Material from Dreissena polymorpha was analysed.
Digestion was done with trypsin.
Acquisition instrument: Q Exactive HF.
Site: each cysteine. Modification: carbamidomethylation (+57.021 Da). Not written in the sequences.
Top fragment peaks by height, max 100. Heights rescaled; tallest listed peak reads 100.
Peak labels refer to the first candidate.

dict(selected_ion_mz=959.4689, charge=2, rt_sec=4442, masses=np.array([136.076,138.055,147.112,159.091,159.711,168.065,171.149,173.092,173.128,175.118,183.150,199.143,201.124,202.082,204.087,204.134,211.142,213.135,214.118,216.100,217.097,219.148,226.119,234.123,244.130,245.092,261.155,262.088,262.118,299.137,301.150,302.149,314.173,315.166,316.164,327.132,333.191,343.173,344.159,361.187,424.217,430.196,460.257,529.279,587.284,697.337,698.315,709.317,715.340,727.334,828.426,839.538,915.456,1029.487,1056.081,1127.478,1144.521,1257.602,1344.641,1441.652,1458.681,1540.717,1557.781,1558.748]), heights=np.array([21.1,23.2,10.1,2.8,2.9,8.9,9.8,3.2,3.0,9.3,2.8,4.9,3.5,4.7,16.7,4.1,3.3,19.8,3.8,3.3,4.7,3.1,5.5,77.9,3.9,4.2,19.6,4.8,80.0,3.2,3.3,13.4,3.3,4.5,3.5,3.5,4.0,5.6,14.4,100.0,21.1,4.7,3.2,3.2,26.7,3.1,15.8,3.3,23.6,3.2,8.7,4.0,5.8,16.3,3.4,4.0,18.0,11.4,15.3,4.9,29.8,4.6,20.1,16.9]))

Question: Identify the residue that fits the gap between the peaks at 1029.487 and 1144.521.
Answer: A difference of 115.034 is observed; it matches aspartate (D), residue mass 115.027.

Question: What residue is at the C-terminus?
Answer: K, that is, lysine.

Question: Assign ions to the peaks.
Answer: 361.187 b3 | 262.118 b2 | 234.123 a2 | 1458.681 y12 | 587.284 y4 | 715.340 y5 | 136.076 Imm-Y | 424.217 y3 | 261.155 y2 | 1144.521 y9 | 1029.487 y8 | 698.315 y5-NH3 | 1344.641 y11 | 344.159 b3-NH3 | 1257.602 y10 | 147.112 y1 | 171.149 int. VV-CO | 828.426 y6 | 915.456 y7 | 343.173 b3-H2O | 1441.652 y12-NH3 | 199.143 int. VV | 430.196 int. NSLD | 202.082 int. NS | 1540.717 y13-NH3 | 315.166 int. NSL | 245.092 b2-NH3 | 333.191 a3 | 244.130 y2-NH3 | 214.118 int. VN | 201.124 int. SL | 327.132 int. YY | 301.150 int. VNS | 299.137 int. YY-CO | 460.257 b4 | 173.128 int. SL-CO

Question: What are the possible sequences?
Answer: NFVVNSLDNSIQYYNK (99%)

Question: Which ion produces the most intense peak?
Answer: m/z 361.187: b3, the first 3 residues (NFV), charge 1+.

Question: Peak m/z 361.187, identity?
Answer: The peak at m/z 361.187 is b3: the first 3 residues (NFV), charge 1+.